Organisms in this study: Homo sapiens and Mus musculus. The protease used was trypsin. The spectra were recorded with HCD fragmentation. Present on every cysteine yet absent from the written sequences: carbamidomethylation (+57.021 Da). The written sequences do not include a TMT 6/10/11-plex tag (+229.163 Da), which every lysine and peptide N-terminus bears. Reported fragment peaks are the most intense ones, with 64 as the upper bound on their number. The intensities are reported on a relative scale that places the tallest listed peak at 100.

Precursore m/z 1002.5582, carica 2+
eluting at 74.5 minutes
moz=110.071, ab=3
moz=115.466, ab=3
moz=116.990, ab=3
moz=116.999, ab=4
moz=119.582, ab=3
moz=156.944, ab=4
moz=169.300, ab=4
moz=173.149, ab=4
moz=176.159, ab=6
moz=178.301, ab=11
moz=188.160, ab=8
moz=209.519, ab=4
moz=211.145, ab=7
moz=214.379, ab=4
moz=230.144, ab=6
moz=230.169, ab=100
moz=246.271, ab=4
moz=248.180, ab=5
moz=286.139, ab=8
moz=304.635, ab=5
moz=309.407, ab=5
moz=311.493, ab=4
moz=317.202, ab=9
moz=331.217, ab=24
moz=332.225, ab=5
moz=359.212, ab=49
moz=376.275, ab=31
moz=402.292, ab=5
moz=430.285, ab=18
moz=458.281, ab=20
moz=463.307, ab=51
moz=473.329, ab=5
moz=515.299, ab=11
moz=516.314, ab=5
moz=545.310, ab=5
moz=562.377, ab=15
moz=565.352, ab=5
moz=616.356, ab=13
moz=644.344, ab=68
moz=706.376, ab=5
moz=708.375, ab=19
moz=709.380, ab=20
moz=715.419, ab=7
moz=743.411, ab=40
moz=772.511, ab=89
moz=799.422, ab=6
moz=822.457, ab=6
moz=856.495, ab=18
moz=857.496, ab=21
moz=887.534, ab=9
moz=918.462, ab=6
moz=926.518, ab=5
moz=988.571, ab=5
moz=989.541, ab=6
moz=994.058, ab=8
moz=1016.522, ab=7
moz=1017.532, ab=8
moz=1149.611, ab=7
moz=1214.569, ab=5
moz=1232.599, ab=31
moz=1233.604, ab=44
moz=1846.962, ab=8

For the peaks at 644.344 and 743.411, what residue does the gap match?
With a residue mass of 99.068, valine (V) matches the gap of 99.067.

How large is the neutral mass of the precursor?
Subtract 1.00728 from the m/z and multiply the result by 2: 2003.102 Da.

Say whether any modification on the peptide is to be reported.
No.

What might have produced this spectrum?
EVGEVLCTDPLVSK
Probability correct: 99%

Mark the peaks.
376.275 y1; 463.307 y2; 562.377 y3; 772.511 y5; 887.534 y6; 359.212 b1; 458.281 b2; 515.299 b3; 644.344 b4; 743.411 b5; 856.495 b6; 1016.522 b7; 1232.599 b9; 331.217 a1; 430.285 a2; 715.419 a5; 211.145 internal PL; 286.139 internal VGE; 230.169 intact tag; 1017.532 b7 isotope; 1233.604 b9 isotope

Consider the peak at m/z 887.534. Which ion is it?
What appears at m/z 887.534 is y6, namely the last 6 residues (DPLVSK), charge 1+.